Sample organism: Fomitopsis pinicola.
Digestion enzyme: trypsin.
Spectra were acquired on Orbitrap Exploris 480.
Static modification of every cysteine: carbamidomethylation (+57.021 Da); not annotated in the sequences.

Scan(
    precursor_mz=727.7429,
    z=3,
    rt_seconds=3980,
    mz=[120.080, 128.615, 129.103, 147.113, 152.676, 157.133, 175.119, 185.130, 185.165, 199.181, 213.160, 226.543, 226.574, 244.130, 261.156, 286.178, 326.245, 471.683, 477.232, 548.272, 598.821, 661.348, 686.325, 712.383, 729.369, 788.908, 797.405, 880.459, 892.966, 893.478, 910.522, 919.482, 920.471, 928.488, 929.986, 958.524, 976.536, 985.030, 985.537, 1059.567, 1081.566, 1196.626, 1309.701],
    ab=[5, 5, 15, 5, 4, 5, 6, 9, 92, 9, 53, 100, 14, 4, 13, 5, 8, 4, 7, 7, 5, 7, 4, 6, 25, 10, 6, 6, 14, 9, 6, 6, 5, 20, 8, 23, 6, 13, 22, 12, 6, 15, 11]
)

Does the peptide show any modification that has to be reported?
No.

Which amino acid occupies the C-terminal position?
Lysine, symbol K.

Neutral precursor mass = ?
Using (m/z − 1.00728) × 3, the mass is 2180.207 Da.

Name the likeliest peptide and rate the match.
VIIATSSSLLHTPVTLASENK
P(correct): 0.99

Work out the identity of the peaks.
| m/z | ion |
|---|---|
| 129.10 | y(1)-H2O |
| 147.11 | y(1) |
| 157.13 | internal-IA-CO |
| 185.13 | internal-IA |
| 185.17 | a(2) |
| 213.16 | b(2) |
| 244.13 | y(2)-NH3 |
| 261.16 | y(2) |
| 286.18 | internal-IAT |
| 326.25 | b(3) |
| 477.23 | y(4) |
| 548.27 | y(5) |
| 598.82 | y(11) 2+ |
| 661.35 | y(6) |
| 892.97 | y(17) 2+ |
| 919.48 | y(18)-H2O 2+ |
| 928.49 | y(18) 2+ |
| 958.52 | y(9) |
| 976.54 | y(19)-NH3 2+ |
| 985.03 | y(19) 2+ |
| 985.54 | y(19) 2+ isotope |
| 1059.57 | y(10) |
| 1196.63 | y(11) |
| 1309.70 | y(12) |